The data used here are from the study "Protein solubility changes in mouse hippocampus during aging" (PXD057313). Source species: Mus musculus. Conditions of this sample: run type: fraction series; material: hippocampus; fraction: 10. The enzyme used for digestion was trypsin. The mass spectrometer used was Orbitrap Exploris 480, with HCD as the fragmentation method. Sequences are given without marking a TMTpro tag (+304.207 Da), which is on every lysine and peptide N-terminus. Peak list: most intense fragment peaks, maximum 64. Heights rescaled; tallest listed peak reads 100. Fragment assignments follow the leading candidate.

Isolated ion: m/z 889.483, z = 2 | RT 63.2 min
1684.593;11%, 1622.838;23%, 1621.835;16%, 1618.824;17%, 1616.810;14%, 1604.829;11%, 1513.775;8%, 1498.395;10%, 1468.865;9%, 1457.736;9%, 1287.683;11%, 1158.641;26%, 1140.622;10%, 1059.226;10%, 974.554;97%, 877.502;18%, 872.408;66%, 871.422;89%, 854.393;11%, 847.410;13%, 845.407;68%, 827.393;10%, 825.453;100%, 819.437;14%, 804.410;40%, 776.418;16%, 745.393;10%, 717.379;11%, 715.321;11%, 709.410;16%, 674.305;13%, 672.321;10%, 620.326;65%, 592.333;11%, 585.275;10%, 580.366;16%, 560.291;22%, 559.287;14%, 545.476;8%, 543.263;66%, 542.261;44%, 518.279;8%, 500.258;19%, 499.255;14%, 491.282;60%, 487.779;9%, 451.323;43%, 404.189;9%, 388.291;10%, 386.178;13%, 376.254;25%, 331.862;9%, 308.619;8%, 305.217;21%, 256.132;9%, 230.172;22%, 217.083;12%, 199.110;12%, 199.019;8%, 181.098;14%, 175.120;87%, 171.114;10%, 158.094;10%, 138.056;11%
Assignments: 451.323 y1, 580.366 y2, 709.410 y3, 877.502 y5, 974.554 y6, 487.779 y6²⁺, 1158.641 y8, 1287.683 y9, 376.254 b1, 491.282 b2, 620.326 b3, 717.379 b4, 804.410 b5, 1140.622 y8-H2O, 592.333 a3, 776.418 a5, 305.217 whole tag
Plausible peptides:
  ADEPSPPAEEK | 99%
Mods: only the fixed ones
Formula: C65[13C]14H126N14[15N]4O27
Matched intensity: 33%
Source protein: General transcription factor 3C polypeptide 4 (Gtf3c4, Q8BMQ2)
Residues: 13-23
Observed mass: 1776.951 Da